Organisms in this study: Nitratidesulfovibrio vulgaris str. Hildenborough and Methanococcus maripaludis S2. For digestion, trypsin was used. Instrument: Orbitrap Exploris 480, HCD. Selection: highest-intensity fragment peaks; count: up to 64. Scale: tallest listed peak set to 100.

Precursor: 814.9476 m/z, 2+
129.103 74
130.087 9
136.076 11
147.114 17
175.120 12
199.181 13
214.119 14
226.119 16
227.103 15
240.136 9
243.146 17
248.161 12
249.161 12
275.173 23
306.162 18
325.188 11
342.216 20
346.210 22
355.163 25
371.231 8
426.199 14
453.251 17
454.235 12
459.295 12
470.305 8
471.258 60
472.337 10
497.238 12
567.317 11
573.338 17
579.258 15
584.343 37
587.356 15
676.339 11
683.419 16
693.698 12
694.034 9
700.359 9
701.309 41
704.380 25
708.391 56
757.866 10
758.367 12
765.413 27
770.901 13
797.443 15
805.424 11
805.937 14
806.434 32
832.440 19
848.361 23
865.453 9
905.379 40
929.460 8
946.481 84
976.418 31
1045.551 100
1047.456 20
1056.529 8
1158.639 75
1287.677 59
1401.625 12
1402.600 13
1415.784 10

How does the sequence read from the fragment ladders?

The precursor sits at m/z 814.9476 with charge 2+, so the neutral mass is 1627.881 Da.

Stepping through the y ions from the C-terminus, beginning from water plus a proton (19.018):
y1 147.114: +128.096 = K
y ion 275.173: +128.059 = possibly Q, or A + G (order not shown)
y ion 346.210: +71.037 = A
y ion 459.295: +113.085 = L/I
y ion 573.338: +114.043 = N
y ion 704.380: +131.042 = M
y ion 832.440: +128.060 = Q
y ion 946.481: +114.041 = N
y ion 1045.551: +99.070 = V
y ion 1158.639: +113.088 = L/I
y ion 1287.677: +129.038 = E
y ion 1415.784: +128.107 = K
Whole peptide (MH+) minus the last y ion: 213.10 = possibly G + R, or N + V (order not shown)

In the b series, reading runs from the N-terminus and begins at a proton (1.007):
b2 214.119: +213.112 = possibly G + R, or N + V (order not shown)
b3 342.216: +128.097 = K
b4 471.258: +129.042 = E
b5 584.343: +113.085 = L/I

The steps fix <213.112>KELVNQMNLA<128.059>K, where a mass stands for residues that they leave open. L is written for L/I.

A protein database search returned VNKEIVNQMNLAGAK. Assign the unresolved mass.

VN accounts for the 213.112 gap (calc. 213.111).
GA accounts for the 128.059 gap (calc. 128.059).
Whole peptide: calculated 1627.872 Da, measured 1627.881.

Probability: 99%
Annotation:
ion	m/z
y1-18	129.103
y1-17	130.087
y1	147.114
b2	214.119
internal-NK	243.146
y3	275.173
b3-17	325.188
b3	342.216
y4	346.210
internal-KEI	371.231
b4-18	453.251
b4-17	454.235
y5	459.295
b4	471.258
b5-17	567.317
y6	573.338
b5	584.343
y7	704.380
y13^2	708.391
y14^2	765.413
parent-18^2	805.937
parent-17^2	806.434
y8	832.440
y9-17	929.460
y9	946.481
y10	1045.551
y11	1158.639
y12	1287.677
y13	1415.784